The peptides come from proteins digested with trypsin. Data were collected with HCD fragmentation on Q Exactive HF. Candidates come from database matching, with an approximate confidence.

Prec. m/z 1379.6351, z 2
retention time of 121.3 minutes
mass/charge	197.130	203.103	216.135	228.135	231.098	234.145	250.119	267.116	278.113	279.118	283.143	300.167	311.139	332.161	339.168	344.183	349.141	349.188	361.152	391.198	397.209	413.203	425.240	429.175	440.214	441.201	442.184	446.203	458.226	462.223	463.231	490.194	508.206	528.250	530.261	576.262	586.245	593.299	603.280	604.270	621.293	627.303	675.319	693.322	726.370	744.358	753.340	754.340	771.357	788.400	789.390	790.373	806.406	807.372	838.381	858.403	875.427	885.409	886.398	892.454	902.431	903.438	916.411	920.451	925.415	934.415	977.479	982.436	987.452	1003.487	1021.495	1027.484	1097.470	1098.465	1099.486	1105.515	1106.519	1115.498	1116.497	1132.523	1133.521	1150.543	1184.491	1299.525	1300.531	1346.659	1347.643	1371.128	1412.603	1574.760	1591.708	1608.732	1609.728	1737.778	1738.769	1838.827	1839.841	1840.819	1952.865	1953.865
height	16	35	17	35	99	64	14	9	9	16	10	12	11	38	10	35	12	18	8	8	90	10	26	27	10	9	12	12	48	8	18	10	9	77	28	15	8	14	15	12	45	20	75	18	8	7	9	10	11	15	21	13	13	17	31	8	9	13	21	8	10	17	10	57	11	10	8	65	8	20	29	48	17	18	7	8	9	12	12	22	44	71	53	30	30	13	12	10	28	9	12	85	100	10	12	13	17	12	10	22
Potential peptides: {"TELNYK[Carbamidomethyl]NTEPVLDSDGSYFMYSK": 0.90}
Mods: carbamidomethylation on K6; Chemical formula: C122H180N28O43S; Mass error: +2.8 ppm; Bond coverage: 19 of 22; Residues whose order the peaks leave open: T1-E2, P10-V11, S22-K23
Peak identities: {"internal PV": 197.130, "a2": 203.103, "y2-H2O": 216.135, "internal LN": 228.135, "b2": 231.098, "y2": 234.145, "internal NY-CO": 250.119, "internal NY": 278.113, "internal FM": 279.118, "internal YF-CO": 283.143, "internal K[Carbamidomethyl]N": 300.167, "internal YF": 311.139, "b3": 344.183, "internal YK[Carbamidomethyl]": 349.188, "internal LNY": 391.198, "y3": 397.209, "internal PVLD": 425.240, "b4-H2O": 440.214, "b4-NH3": 441.201, "internal YFM": 442.184, "b4": 458.226, "internal NYK[Carbamidomethyl]": 463.231, "y4": 528.250, "internal K[Carbamidomethyl]NTE": 530.261, "a5": 593.299, "b5-H2O": 603.280, "b5": 621.293, "internal PVLDSD": 627.303, "y5": 675.319, "b6-H2O": 788.400, "b6": 806.406, "y6": 838.381, "a7": 892.454, "b7-H2O": 902.431, "b7": 920.451, "y7": 925.415, "y8": 982.436, "b8-H2O": 1003.487, "b8": 1021.495, "y9": 1097.470, "y9 iso1": 1098.465, "b9-H2O": 1132.523, "b9-NH3": 1133.521, "b9": 1150.543, "y10": 1184.491, "y11": 1299.525, "y11 iso1": 1300.531, "b11": 1346.659, "precursor-NH3^2+": 1371.128, "y12": 1412.603, "b13": 1574.760, "y14-NH3": 1591.708, "y14": 1608.732, "y14 iso1": 1609.728, "y15": 1737.778, "y15 iso1": 1738.769, "y16": 1838.827, "y16 iso1": 1839.841, "y17": 1952.865, "y17 iso1": 1953.865}